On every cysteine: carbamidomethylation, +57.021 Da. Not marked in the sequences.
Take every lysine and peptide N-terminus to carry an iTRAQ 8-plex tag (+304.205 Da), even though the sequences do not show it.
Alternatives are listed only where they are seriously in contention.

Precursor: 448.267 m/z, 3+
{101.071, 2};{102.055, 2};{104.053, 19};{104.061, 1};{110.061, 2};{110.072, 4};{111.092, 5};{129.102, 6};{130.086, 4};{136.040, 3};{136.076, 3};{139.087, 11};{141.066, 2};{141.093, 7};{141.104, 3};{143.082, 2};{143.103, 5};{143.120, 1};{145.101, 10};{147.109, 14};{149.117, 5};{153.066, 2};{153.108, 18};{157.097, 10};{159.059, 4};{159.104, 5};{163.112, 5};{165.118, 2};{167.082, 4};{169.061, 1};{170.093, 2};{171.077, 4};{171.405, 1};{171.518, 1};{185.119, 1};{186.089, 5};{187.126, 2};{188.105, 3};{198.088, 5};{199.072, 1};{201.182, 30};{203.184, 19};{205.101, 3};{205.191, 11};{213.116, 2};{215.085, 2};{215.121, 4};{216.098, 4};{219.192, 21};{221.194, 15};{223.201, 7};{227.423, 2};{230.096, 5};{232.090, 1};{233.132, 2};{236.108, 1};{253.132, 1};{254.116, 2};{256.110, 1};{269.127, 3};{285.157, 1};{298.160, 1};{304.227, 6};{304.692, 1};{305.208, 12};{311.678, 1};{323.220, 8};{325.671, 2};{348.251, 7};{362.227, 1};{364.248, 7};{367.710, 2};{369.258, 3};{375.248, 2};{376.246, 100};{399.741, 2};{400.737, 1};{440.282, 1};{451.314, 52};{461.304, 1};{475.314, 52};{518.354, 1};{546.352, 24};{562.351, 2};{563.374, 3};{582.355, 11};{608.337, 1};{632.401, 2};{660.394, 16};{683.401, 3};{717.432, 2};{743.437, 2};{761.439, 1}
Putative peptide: AVANTMK, 0.98
Elemental formula: C44[13C]14H103N15[15N]2O16S | Intensity explained: 47% | Bond coverage: 6 of 6 | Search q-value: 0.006 | Residues whose order the peaks leave open: none
Interpreted peaks: 451.314 (y1), 582.355 (y2), 683.401 (y3), 376.246 (b1), 475.314 (b2), 546.352 (b3), 660.394 (b4), 761.439 (b5), 743.437 (b5-H2O), 348.251 (a1), 518.354 (a3), 632.401 (a4), 198.088 (internal NT-H2O), 216.098 (internal NT), 104.053 (imm. M), 305.208 (whole tag)

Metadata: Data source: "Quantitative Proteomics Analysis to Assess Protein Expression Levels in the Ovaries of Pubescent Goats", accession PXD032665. Species: Capra hircus. Cleavage enzyme: trypsin. Measurements were performed with Q Exactive HF as the instrument.